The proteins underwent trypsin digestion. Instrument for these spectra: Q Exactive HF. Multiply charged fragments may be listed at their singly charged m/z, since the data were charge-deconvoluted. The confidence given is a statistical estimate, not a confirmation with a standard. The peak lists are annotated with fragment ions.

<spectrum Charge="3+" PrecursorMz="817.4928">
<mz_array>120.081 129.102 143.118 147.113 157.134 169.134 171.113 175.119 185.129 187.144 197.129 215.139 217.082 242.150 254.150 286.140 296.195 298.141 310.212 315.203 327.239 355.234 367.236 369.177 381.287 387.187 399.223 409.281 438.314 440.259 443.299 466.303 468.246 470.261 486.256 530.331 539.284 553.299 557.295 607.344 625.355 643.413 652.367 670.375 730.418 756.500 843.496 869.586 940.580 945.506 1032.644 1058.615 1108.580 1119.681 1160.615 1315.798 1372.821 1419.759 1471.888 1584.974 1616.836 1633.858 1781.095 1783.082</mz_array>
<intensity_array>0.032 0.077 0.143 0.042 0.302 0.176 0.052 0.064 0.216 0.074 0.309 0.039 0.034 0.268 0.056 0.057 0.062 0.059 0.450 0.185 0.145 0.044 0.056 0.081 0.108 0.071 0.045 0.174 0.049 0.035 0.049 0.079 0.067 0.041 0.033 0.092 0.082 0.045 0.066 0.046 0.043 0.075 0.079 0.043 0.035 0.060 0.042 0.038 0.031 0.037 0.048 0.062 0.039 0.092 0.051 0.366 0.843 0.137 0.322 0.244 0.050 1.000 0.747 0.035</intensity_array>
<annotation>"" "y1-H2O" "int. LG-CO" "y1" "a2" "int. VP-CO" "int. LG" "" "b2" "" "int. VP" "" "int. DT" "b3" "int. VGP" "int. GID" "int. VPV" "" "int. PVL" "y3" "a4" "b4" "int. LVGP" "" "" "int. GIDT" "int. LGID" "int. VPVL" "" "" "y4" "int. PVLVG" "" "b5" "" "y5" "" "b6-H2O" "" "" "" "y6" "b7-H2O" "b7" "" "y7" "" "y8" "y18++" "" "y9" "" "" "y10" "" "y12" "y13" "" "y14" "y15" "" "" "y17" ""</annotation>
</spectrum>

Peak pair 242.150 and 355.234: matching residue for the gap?
The spacing comes out at 113.084. That corresponds to leucine or isoleucine (L/I), residue mass 113.084.

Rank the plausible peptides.
ALGIDTVPVLVGPVSYLLLSKPAK (confident, 99%)

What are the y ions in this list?
y1, y3, y4, y5, y6, y7, y8, y9, y10, y12, y13, y14, y15, y17 and y18.

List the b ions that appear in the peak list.
b2, b3, b4, b5 and b7.